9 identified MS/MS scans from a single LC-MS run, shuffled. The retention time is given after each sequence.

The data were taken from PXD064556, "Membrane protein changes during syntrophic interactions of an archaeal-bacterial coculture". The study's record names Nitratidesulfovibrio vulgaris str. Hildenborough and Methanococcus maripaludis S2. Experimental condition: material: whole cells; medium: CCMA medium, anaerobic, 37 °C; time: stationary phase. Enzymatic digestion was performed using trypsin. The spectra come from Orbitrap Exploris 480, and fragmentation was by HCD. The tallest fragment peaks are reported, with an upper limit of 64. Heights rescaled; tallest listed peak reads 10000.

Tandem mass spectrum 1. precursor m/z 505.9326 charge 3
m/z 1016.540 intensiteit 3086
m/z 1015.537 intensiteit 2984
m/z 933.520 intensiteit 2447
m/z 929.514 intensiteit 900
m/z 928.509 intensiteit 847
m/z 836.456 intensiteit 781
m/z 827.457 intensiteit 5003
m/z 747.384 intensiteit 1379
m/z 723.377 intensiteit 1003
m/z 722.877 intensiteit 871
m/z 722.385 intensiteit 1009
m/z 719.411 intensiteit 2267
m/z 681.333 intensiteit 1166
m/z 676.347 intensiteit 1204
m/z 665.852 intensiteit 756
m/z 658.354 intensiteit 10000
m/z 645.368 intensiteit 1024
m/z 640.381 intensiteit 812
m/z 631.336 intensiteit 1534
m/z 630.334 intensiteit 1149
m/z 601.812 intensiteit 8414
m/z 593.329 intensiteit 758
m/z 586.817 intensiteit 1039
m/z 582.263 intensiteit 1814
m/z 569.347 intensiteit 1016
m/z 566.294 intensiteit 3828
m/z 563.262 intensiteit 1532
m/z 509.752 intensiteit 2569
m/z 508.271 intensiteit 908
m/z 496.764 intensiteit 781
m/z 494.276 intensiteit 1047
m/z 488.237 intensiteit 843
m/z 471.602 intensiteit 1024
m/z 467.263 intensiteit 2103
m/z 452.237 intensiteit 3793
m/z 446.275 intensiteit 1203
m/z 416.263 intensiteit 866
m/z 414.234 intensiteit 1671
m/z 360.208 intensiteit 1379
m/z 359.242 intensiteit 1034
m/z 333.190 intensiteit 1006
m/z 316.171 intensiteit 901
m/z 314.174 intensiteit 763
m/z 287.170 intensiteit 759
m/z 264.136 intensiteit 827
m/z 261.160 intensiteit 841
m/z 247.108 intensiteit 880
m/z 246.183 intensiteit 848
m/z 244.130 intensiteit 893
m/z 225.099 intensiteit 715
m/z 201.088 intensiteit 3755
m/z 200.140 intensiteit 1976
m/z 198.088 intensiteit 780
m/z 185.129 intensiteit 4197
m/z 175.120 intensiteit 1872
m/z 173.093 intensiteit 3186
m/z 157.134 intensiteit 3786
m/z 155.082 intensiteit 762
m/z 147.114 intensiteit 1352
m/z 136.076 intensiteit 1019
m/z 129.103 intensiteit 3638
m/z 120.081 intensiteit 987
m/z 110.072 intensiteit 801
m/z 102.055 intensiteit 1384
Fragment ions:
102.055  immonium E
173.093  a2
175.120  y1
201.088  b2
314.174  b3
359.242  y3
452.237  y8^2
509.752  y9^2
566.294  y10^2
601.812  y11^2
658.354  y12^2
722.877  y13^2
723.377  y13^2 iso1
Top hit: AELALDSGREDLAR, confident, 99%
Likely interfering peptide: IAASGVSTPVHFTAR [z=3] - b2 185.129, y4 494.276, y5 631.336, y7 827.457, y8 928.509, y9 1015.537
RT (min): 20.1

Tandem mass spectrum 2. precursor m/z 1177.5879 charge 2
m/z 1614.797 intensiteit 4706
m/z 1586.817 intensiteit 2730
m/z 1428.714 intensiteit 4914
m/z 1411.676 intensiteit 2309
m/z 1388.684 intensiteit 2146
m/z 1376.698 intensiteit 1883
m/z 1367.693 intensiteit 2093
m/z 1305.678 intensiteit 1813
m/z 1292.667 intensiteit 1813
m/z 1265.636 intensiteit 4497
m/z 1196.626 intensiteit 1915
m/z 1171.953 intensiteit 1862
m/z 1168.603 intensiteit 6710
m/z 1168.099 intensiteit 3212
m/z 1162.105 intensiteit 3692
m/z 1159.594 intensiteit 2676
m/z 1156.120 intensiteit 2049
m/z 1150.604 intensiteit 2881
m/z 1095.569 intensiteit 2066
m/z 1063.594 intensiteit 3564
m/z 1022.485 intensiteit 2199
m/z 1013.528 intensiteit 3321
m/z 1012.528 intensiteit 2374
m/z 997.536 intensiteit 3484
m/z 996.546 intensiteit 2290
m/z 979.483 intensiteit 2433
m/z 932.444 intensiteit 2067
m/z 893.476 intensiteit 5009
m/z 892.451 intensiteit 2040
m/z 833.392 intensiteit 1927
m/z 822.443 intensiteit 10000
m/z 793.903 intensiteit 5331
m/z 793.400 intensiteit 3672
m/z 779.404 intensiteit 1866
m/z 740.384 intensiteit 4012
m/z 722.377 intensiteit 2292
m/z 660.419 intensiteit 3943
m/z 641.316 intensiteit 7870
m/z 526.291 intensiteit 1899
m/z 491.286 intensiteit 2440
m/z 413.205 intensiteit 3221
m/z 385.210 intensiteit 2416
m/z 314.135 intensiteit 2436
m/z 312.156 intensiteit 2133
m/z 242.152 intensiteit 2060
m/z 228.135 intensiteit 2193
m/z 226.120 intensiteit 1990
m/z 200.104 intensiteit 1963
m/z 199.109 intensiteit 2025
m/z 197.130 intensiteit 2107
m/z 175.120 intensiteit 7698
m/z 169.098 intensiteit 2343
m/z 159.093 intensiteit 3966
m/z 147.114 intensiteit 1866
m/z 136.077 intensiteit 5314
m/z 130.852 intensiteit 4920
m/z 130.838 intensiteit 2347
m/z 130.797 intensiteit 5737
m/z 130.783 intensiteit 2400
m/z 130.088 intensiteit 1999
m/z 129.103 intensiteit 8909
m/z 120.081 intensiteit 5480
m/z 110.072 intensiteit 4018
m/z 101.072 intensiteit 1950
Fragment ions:
129.103  y1-H2O
130.088  y1-NH3
136.077  immonium Y
147.114  y1
159.093  immonium W
199.109  b2
242.152  internal GLA
312.156  internal PDV
314.135  b3
385.210  a4
413.205  b4
491.286  y5
526.291  b5
641.316  b6
722.377  b7-H2O
740.384  b7
822.443  y8
893.476  y9
1012.528  y19-NH3^2
1063.594  y11
1150.604  y12
1168.603  precursor-H2O^2
1265.636  y13
1411.676  y14-NH3
1428.714  y14
1614.797  y15
Top hit: TPDVLDVWYDSGLAPYASIGSK, confident, 99%
RT (min): 48.0

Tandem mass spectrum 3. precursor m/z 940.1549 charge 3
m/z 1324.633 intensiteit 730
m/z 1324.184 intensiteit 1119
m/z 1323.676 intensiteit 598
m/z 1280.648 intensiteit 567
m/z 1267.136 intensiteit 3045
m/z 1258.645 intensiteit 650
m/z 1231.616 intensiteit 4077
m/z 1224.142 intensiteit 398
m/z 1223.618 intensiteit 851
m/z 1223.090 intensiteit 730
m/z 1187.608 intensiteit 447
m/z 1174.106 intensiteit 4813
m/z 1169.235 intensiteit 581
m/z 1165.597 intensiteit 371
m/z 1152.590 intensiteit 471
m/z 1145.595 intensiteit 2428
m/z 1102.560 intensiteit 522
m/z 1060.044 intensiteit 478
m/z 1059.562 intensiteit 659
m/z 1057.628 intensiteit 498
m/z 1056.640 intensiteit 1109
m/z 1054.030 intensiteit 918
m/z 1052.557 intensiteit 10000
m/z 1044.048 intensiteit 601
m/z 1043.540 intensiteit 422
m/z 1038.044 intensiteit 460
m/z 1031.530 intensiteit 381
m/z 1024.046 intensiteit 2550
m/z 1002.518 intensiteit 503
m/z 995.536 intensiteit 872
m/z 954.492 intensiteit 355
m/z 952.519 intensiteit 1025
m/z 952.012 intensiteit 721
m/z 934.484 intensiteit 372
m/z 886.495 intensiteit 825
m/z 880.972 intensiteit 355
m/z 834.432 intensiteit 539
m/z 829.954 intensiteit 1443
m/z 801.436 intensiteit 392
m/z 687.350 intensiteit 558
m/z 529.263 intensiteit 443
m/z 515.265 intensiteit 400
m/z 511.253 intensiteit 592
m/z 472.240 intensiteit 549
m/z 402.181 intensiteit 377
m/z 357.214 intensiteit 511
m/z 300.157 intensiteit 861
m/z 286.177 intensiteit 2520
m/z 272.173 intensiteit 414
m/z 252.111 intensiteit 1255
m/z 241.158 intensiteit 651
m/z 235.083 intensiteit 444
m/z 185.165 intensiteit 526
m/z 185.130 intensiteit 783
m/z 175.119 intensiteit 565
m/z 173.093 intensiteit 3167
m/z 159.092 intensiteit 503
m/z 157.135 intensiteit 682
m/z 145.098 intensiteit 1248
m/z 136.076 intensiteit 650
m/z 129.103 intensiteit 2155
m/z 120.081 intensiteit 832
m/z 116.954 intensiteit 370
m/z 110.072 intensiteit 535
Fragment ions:
120.081  immonium F
145.098  a2
157.135  internal AL-CO
159.092  immonium W
173.093  b2
175.119  y1
185.130  internal AL
272.173  y2
286.177  b3
300.157  internal LAD
357.214  b4
472.240  b5
511.253  b6-H2O
529.263  b6
801.436  y14^2
829.954  y15^2
886.495  y16^2
934.484  precursor-NH3^3
952.012  y17^2
952.519  y17^2 iso1
995.536  y18^2
1024.046  y19^2
1043.540  y20-H2O^2
1044.048  y20-NH3^2
1052.557  y20^2
1056.640  y9
1145.595  y21^2
1165.597  y22-NH3^2
1174.106  y22^2
1223.090  y23-NH3^2
1231.616  y23^2
1267.136  y24^2
1323.676  y25^2
1324.184  y25^2 iso1
Top hit: TALADGWGGSMIGTELSDILFGTPRPR, confident, 99%
RT (min): 55.0

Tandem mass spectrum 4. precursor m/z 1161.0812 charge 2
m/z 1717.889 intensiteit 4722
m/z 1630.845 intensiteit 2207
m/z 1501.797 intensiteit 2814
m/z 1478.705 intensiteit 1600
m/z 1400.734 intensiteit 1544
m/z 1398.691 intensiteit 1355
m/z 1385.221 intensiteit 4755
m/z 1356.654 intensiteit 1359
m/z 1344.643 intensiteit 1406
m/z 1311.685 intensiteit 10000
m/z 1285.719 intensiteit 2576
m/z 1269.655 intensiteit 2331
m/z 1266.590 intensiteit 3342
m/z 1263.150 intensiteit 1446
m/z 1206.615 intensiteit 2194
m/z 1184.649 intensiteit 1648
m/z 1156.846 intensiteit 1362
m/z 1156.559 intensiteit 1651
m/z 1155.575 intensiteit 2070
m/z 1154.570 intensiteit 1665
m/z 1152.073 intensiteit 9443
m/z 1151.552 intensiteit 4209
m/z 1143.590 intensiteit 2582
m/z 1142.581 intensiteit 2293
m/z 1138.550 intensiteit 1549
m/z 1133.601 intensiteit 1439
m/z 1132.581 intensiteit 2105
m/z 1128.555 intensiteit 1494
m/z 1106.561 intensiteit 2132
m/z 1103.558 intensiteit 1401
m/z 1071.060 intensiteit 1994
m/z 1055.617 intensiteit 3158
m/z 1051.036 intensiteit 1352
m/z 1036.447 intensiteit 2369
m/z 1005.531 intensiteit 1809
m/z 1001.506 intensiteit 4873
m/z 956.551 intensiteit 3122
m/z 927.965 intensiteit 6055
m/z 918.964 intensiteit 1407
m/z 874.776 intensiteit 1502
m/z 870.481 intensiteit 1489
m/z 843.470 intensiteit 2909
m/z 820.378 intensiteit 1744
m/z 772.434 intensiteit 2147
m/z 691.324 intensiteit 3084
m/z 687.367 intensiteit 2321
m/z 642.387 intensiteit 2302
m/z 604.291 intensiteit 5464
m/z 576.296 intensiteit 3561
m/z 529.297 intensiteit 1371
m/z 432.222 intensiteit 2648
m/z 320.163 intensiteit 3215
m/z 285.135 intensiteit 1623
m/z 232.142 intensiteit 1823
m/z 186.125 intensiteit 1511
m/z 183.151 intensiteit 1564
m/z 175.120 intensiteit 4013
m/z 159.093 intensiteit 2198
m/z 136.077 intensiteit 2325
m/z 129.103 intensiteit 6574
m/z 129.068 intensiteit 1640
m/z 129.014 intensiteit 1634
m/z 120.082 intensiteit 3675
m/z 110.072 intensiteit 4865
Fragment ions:
110.072  immonium H
120.082  immonium F
136.077  immonium Y
175.120  y1
232.142  y2
285.135  internal FH
320.163  b3
432.222  y4
576.296  a5
604.291  b5
691.324  b6
772.434  y7
820.378  b7
843.470  y8
918.964  y17-H2O^2
927.965  y17^2
956.551  y9
1001.506  y18^2
1036.447  b9
1051.036  y19^2
1055.617  y10
1132.581  y20^2
1152.073  precursor-H2O^2
1184.649  y11
1285.719  y12
1400.734  y13
1478.705  b13
1501.797  y14
1630.845  y15
1717.889  y16
Top hit: GYVFHSETDTEVLANLIAEGR, confident, 99%
RT (min): 39.5

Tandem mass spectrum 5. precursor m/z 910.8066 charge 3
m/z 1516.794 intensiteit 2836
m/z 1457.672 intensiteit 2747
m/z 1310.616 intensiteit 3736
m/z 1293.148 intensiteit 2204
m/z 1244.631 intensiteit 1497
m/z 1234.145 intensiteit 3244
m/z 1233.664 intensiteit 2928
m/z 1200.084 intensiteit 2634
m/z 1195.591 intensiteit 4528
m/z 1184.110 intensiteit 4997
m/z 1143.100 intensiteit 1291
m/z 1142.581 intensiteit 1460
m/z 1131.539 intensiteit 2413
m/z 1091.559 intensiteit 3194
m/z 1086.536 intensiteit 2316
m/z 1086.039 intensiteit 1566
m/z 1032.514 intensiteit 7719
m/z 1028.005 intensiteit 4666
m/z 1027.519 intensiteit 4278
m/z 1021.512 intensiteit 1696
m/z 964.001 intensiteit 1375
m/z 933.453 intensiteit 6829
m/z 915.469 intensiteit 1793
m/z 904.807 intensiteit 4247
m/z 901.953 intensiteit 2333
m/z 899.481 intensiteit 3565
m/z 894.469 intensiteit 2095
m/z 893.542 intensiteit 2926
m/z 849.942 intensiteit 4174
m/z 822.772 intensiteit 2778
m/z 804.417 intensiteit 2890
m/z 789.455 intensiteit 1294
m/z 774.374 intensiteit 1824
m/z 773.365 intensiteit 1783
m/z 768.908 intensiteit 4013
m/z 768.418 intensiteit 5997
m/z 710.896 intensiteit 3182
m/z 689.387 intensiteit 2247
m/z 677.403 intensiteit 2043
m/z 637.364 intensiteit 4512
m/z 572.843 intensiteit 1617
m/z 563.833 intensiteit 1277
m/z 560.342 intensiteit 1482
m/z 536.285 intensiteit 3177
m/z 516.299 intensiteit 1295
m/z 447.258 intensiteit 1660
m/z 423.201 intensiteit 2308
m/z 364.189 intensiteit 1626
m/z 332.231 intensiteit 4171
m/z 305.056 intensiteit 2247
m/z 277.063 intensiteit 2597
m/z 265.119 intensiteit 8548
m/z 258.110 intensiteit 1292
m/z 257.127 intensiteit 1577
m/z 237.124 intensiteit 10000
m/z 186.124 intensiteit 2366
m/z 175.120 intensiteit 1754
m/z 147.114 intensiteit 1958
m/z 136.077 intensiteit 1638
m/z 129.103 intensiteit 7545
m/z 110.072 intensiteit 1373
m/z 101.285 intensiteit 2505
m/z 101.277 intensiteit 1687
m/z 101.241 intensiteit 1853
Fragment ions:
129.103  y1-H2O
136.077  immonium Y
147.114  y1
186.124  internal GK
237.124  a2
265.119  b2
332.231  y3
364.189  b3
447.258  y4
516.299  b9^2
560.342  y5
563.833  b10-H2O^2
572.843  b10^2
637.364  b11^2
677.403  b6
689.387  y6
710.896  b12^2
768.418  b13^2
804.417  y7
822.772  y21^3
849.942  b14^2
899.481  b15^2
904.807  precursor-H2O^3
933.453  y8
964.001  b16^2
1021.512  b17^2
1027.519  y17^2
1032.514  y9
1086.039  b18^2
1086.536  b18^2 iso1
1091.559  y18^2
1142.581  b19^2
1184.110  y20^2
1195.591  y10
1200.084  b20^2
1233.664  y21^2
1310.616  y11
1457.672  y12
Top hit: TYVGKKPEKLEFDYVEDEIDGKK, confident, 99%
RT (min): 25.5

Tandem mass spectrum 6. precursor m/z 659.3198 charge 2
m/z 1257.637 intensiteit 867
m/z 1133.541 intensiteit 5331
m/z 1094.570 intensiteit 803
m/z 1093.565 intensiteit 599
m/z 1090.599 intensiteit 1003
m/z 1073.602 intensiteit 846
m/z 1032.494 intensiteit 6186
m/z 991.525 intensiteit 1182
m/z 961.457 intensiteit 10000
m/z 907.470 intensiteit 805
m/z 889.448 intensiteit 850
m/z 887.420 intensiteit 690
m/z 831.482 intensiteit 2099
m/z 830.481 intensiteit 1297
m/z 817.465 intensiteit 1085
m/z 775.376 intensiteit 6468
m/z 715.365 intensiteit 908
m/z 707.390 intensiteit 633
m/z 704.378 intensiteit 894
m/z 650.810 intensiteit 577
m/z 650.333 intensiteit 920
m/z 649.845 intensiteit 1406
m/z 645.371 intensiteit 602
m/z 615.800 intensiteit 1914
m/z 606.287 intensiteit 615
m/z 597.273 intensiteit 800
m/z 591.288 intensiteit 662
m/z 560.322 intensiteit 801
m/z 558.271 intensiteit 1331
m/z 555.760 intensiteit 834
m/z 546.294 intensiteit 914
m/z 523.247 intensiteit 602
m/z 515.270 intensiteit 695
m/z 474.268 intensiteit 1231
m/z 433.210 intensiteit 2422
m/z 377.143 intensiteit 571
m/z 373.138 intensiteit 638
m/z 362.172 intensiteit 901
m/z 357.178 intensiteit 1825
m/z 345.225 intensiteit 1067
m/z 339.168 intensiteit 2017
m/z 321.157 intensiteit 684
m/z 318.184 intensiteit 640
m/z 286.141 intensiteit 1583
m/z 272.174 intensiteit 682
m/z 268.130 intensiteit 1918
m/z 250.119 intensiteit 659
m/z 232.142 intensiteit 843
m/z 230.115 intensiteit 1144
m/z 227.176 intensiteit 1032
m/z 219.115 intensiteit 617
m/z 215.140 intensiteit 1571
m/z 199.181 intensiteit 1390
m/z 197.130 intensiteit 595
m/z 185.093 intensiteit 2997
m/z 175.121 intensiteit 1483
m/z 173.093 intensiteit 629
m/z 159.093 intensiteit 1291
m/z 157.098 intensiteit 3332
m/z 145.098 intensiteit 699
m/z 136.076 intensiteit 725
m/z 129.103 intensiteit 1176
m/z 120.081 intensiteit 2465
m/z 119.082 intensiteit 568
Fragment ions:
145.098  internal TA-CO
157.098  a2
159.093  immonium W
173.093  internal TA
175.121  y1
185.093  b2
232.142  y2
268.130  b3-H2O
286.141  b3
339.168  b4-H2O
345.225  y3
357.178  b4
474.268  y4
558.271  y9-H2O^2
615.800  y10^2
650.810  precursor-NH3^2
775.376  y6
961.457  y7
1032.494  y8
1133.541  y9
Top hit: SPTAWDWELGR, confident, 99%
RT (min): 34.0

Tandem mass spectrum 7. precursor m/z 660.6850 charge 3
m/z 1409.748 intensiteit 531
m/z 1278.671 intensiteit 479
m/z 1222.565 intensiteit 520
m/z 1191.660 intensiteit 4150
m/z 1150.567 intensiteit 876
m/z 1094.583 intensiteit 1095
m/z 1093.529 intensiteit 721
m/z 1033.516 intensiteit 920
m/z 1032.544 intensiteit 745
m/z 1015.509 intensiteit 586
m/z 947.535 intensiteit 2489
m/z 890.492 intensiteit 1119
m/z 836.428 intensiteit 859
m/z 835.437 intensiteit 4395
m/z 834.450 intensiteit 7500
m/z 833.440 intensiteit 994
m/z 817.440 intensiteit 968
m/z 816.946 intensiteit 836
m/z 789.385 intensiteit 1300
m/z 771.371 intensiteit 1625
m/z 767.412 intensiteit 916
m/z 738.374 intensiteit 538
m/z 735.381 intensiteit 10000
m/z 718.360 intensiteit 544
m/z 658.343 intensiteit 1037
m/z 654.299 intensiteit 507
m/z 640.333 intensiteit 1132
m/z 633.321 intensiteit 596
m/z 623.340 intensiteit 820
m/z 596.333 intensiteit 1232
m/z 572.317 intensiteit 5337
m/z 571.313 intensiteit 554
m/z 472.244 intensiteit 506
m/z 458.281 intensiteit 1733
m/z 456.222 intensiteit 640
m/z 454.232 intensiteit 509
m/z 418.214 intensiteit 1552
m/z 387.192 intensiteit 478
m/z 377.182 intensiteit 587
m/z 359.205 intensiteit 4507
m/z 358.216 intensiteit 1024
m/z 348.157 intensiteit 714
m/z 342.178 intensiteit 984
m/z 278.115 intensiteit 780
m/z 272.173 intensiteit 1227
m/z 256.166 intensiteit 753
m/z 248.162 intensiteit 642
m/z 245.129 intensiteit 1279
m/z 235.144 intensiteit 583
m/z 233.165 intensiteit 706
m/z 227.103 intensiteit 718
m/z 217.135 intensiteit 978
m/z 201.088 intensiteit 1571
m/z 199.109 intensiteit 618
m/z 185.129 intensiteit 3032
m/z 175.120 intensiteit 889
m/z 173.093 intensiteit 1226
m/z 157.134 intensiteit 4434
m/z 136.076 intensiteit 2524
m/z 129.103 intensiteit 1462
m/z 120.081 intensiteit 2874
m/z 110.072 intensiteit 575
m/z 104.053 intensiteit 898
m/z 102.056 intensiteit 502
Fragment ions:
102.056  immonium E
104.053  immonium M
120.081  immonium F
136.076  immonium Y
157.134  a2
175.120  y1
185.129  b2
217.135  internal PF-CO
245.129  internal PF
256.166  b3
278.115  internal YN
342.178  y3-NH3
358.216  internal PFI
359.205  y3
377.182  internal VYN
387.192  internal ASEV
454.232  b5-H2O
472.244  b5
571.313  b6
572.317  y5
596.333  y10^2
640.333  b7-H2O
658.343  b7
718.360  y6-NH3
735.381  y6
771.371  b8-H2O
789.385  b8
834.450  y7
947.535  y8
1033.516  b10
1191.660  y10
Top hit: AIASEVSMPFIVYNVPSR, confident, 99%
Likely interfering peptide: AEFVAALKDSLPDVFETK [z=3] - b2 201.088, y2 248.162, b3 348.157, y5 623.340, y6 738.374, b10 1032.544, y10 1150.567, y11 1278.671
RT (min): 39.7

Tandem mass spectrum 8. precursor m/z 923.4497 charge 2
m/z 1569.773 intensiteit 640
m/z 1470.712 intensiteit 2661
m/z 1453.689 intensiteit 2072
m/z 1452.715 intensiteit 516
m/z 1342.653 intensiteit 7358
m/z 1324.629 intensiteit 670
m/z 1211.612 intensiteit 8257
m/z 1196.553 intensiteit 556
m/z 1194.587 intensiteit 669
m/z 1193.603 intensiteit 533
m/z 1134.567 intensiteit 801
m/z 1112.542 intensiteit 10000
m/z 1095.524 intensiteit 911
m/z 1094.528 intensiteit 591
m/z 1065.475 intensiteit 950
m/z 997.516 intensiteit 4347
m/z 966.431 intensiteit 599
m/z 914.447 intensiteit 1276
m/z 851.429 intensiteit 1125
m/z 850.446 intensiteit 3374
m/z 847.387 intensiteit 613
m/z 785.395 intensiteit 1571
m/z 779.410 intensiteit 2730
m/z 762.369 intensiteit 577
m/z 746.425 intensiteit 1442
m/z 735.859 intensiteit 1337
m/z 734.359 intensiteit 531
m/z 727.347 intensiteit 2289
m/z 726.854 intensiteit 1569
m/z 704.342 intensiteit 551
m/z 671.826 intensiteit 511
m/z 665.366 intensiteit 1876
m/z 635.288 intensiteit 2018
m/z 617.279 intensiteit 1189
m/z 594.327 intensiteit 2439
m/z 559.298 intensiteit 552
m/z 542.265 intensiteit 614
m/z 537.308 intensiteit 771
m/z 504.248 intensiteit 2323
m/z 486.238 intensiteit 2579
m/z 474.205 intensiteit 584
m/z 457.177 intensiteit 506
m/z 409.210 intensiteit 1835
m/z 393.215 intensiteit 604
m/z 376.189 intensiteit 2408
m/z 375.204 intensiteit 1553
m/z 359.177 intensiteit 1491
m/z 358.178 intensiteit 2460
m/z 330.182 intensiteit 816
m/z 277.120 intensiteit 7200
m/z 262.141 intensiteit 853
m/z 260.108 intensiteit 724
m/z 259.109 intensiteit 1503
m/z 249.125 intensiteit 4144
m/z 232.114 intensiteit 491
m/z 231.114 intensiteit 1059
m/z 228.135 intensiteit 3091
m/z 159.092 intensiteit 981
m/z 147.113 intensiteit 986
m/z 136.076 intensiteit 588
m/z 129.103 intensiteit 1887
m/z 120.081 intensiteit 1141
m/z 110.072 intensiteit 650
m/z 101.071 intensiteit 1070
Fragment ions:
101.071  immonium Q
120.081  immonium F
129.103  y1-H2O
147.113  y1
228.135  internal VQ
232.114  internal QM-CO
249.125  a2
259.109  b2-H2O
260.108  internal QM
262.141  y2
277.120  b2
358.178  b3-H2O
359.177  internal VQM
375.204  internal FVQ
376.189  b3
409.210  y3
474.205  internal QMVD
486.238  b4-H2O
504.248  b4
537.308  y4
594.327  y5
617.279  b5-H2O
635.288  b5
665.366  y6
671.826  y12^2
726.854  y13-H2O^2
727.347  y13-NH3^2
734.359  b6
735.859  y13^2
779.410  y7
785.395  y14^2
850.446  y8
914.447  precursor-H2O^2
997.516  y9
1094.528  y10-H2O
1095.524  y10-NH3
1112.542  y10
1193.603  y11-H2O
1194.587  y11-NH3
1211.612  y11
1342.653  y12
1453.689  y13-NH3
1470.712  y13
1569.773  y14
Top hit: EFVQMVDFANAGKFDK, confident, 99%
RT (min): 32.7

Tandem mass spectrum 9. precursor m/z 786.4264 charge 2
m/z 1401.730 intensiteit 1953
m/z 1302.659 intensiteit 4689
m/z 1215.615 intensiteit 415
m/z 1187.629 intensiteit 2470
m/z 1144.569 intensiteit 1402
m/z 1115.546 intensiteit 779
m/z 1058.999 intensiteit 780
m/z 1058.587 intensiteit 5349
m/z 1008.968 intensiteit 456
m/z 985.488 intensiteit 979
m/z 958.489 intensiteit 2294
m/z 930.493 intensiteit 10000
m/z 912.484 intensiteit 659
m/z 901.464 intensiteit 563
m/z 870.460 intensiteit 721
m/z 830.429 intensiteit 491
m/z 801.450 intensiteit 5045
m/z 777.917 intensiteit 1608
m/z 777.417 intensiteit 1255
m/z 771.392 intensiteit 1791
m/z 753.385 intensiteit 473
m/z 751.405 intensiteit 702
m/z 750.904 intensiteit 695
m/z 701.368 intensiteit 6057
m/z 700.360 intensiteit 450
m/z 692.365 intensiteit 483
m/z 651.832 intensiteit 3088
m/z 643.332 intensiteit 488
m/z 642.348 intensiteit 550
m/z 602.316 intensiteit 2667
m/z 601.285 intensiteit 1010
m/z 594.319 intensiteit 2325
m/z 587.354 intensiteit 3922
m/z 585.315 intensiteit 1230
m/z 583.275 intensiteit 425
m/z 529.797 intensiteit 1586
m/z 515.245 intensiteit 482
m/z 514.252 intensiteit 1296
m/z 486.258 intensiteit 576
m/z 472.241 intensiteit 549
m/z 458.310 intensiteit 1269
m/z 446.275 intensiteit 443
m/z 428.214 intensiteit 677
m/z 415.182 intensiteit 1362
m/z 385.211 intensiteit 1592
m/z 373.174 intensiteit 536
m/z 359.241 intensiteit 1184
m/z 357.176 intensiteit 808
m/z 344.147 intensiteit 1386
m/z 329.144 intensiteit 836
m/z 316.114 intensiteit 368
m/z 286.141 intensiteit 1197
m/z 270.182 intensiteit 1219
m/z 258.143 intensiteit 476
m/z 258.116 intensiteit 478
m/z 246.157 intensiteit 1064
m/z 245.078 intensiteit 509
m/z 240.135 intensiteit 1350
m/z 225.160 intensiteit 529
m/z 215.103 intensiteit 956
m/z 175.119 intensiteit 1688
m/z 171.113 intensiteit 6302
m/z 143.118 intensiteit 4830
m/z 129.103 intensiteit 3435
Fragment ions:
143.118  a2
171.113  b2
175.119  y1
215.103  internal VD
245.078  internal DE
246.157  y2
270.182  b3
344.147  internal VDE
359.241  y3
373.174  internal DEK
385.211  b4
458.310  y4
472.241  internal VDEK
486.258  a5
514.252  b5
529.797  y9^2
585.315  y10-H2O^2
587.354  y5
594.319  y10^2
642.348  b6
651.832  y11^2
692.365  y12-H2O^2
701.368  y12^2
750.904  y13^2
751.405  y13^2 iso1
753.385  b7-H2O
771.392  b7
777.417  precursor-H2O^2
777.917  precursor-H2O^2 iso1
801.450  y7
870.460  b8
912.484  y8-H2O
930.493  y8
985.488  b9
1058.587  y9
1187.629  y10
1302.659  y11
1401.730  y12
Top hit: AVVDEKEVDEVIAR, confident, 99%
Likely interfering peptide: AVDAAWGAEVPSAAEK [z=2] - b3 286.141, b4 357.176, b5 428.214, y6 602.316, y8 830.429, y9 901.464, y10 958.489, y11 1144.569
RT (min): 25.7